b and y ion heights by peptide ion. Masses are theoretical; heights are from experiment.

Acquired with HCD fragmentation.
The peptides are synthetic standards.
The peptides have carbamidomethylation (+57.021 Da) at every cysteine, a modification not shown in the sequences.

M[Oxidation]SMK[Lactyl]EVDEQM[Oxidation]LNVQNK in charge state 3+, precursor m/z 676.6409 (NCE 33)
mz 147.113 abund 63 (y1)
mz 195.111 abund 9 (y3++)
mz 235.075 abund 53 (b2)
mz 261.156 abund 88 (y2)
mz 348.141 abund 12 (b5++)
mz 366.115 abund 36 (b3)
mz 389.214 abund 60 (y3)
mz 455.188 abund 9 (b7++)
mz 488.283 abund 43 (y4)
mz 566.231 abund 44 (b4)
mz 602.326 abund 100 (y5)
mz 695.274 abund 58 (b5)
mz 715.410 abund 83 (y6)
mz 794.342 abund 35 (b6)
mz 862.445 abund 40 (y7)
mz 909.369 abund 25 (b7)
mz 1166.470 abund 10 (b9)

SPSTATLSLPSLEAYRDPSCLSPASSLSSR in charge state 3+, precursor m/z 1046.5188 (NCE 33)
mz 175.119 abund 7 (y1)
mz 185.092 abund 14 (b2)
mz 262.151 abund 1 (y2)
mz 272.124 abund 5 (b3)
mz 349.183 abund 1 (y3)
mz 373.172 abund 3 (b4)
mz 444.209 abund 7 (b5)
mz 545.257 abund 5 (b6)
mz 549.299 abund 2 (y5)
mz 636.331 abund 2 (y6)
mz 658.341 abund 3 (b7)
mz 745.373 abund 2 (b8)
mz 804.421 abund 8 (y8)
mz 810.394 abund 2 (y15++)
mz 891.453 abund 4 (y9)
mz 891.926 abund 3 (y16++)
mz 927.444 abund 10 (y17++)
mz 991.965 abund 4 (y18++)
mz 1004.537 abund 1 (y10)
mz 1048.507 abund 2 (y19++)
mz 1092.024 abund 4 (y20++)
mz 1140.550 abund 100 (y21++)
mz 1164.568 abund 1 (y11)
mz 1197.092 abund 18 (y22++)
mz 1240.608 abund 60 (y23++)
mz 1297.150 abund 27 (y24++)
mz 1347.674 abund 38 (y25++)
mz 1348.653 abund 68 (y13)
mz 1383.192 abund 18 (y26++)
mz 1433.716 abund 7 (y27++)
mz 1463.679 abund 2 (y14)
mz 1477.232 abund 7 (y28++)

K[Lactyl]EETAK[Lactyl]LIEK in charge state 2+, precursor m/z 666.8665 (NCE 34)
mz 147.113 abund 22 (y1)
mz 276.155 abund 27 (y2)
mz 330.166 abund 57 (b2)
mz 389.239 abund 32 (y3)
mz 416.208 abund 3 (b6++)
mz 459.209 abund 31 (b3)
mz 472.750 abund 1 (b7++)
mz 502.324 abund 31 (y4)
mz 560.256 abund 5 (b4)
mz 631.293 abund 10 (b5)
mz 702.440 abund 23 (y5)
mz 773.477 abund 32 (y6)
mz 831.409 abund 7 (b6)
mz 874.524 abund 46 (y7)
mz 944.494 abund 6 (b7)
mz 1003.567 abund 100 (y8)
mz 1057.578 abund 1 (b8)
mz 1132.610 abund 50 (y9)

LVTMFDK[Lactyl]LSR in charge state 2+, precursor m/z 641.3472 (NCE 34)
mz 175.119 abund 19 (y1)
mz 213.160 abund 26 (b2)
mz 262.151 abund 9 (y2)
mz 314.207 abund 13 (b3)
mz 375.235 abund 6 (y3)
mz 419.227 abund 6 (y6++)
mz 484.747 abund 2 (y7++)
mz 575.351 abund 21 (y4)
mz 690.378 abund 23 (y5)
mz 837.446 abund 63 (y6)
mz 968.487 abund 31 (y7)
mz 1069.535 abund 100 (y8)
mz 1168.603 abund 7 (y9)

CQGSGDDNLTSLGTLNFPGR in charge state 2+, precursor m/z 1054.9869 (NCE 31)
mz 175.119 abund 48 (y1)
mz 232.140 abund 17 (y2)
mz 289.096 abund 28 (b2)
mz 329.193 abund 100 (y3)
mz 346.118 abund 26 (b3)
mz 433.150 abund 7 (b4)
mz 476.262 abund 32 (y4)
mz 490.171 abund 6 (b5)
mz 531.291 abund 2 (y10++)
mz 590.305 abund 23 (y5)
mz 703.389 abund 28 (y6)
mz 720.225 abund 5 (b7)
mz 804.436 abund 10 (y7)
mz 834.268 abund 2 (b8)
mz 861.458 abund 83 (y8)
mz 947.352 abund 6 (b9)
mz 974.542 abund 25 (y9)
mz 1061.574 abund 43 (y10)
mz 1135.432 abund 1 (b11)
mz 1162.621 abund 36 (y11)
mz 1248.516 abund 3 (b12)
mz 1275.706 abund 21 (y12)
mz 1305.538 abund 1 (b13)
mz 1389.749 abund 6 (y13)
mz 1676.824 abund 10 (y16)
mz 1763.856 abund 6 (y17)
mz 1820.877 abund 8 (y18)

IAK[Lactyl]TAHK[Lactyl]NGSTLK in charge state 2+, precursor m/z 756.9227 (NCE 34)
mz 147.113 abund 72 (y1)
mz 185.128 abund 37 (b2)
mz 260.197 abund 32 (y2)
mz 361.245 abund 14 (y3)
mz 385.245 abund 49 (b3)
mz 478.762 abund 16 (y8++)
mz 505.298 abund 20 (y5)
mz 619.341 abund 33 (y6)
mz 664.862 abund 97 (y11++)
mz 694.388 abund 26 (b6)
mz 700.381 abund 67 (y12++)
mz 819.457 abund 53 (y7)
mz 894.504 abund 20 (b7)
mz 956.516 abund 87 (y8)
mz 1027.553 abund 62 (y9)
mz 1065.569 abund 16 (b9)
mz 1128.601 abund 100 (y10)
mz 1253.648 abund 18 (b11)
mz 1328.717 abund 23 (y11)

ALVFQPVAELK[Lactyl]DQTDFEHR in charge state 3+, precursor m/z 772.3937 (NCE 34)
mz 175.119 abund 50 (y1)
mz 185.128 abund 100 (b2)
mz 284.197 abund 43 (b3)
mz 312.178 abund 32 (y2)
mz 431.265 abund 8 (b4)
mz 441.220 abund 8 (y3)
mz 588.289 abund 25 (y4)
mz 703.316 abund 13 (y5)
mz 756.409 abund 8 (b13++)
mz 780.868 abund 16 (y12++)
mz 804.363 abund 17 (y6)
mz 878.929 abund 46 (y14++)
mz 932.422 abund 40 (y7)
mz 1047.449 abund 66 (y8)
mz 1247.565 abund 48 (y9)
mz 1360.649 abund 25 (y10)
mz 1489.692 abund 22 (y11)
mz 1560.729 abund 30 (y12)
mz 1756.850 abund 15 (y14)

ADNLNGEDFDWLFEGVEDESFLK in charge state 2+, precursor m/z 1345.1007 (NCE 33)
mz 147.113 abund 34 (y1)
mz 187.071 abund 26 (b2)
mz 260.197 abund 29 (y2)
mz 301.114 abund 100 (b3)
mz 407.265 abund 16 (y3)
mz 494.297 abund 56 (y4)
mz 623.340 abund 25 (y5)
mz 738.367 abund 33 (y6)
mz 867.409 abund 32 (y7)
mz 1023.499 abund 63 (y9)
mz 1152.542 abund 36 (y10)
mz 1299.610 abund 56 (y11)
mz 1412.694 abund 22 (y12)

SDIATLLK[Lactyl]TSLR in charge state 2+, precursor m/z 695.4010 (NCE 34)
mz 175.119 abund 23 (y1)
mz 203.066 abund 20 (b2)
mz 288.203 abund 9 (y2)
mz 316.150 abund 43 (b3)
mz 375.235 abund 13 (y3)
mz 387.187 abund 10 (b4)
mz 395.245 abund 2 (y6++)
mz 451.787 abund 2 (y7++)
mz 476.283 abund 42 (y4)
mz 488.235 abund 11 (b5)
mz 601.319 abund 2 (b6)
mz 676.399 abund 72 (y5)
mz 789.483 abund 100 (y6)
mz 902.567 abund 57 (y7)
mz 1003.615 abund 87 (y8)
mz 1074.652 abund 67 (y9)
mz 1187.736 abund 3 (y10)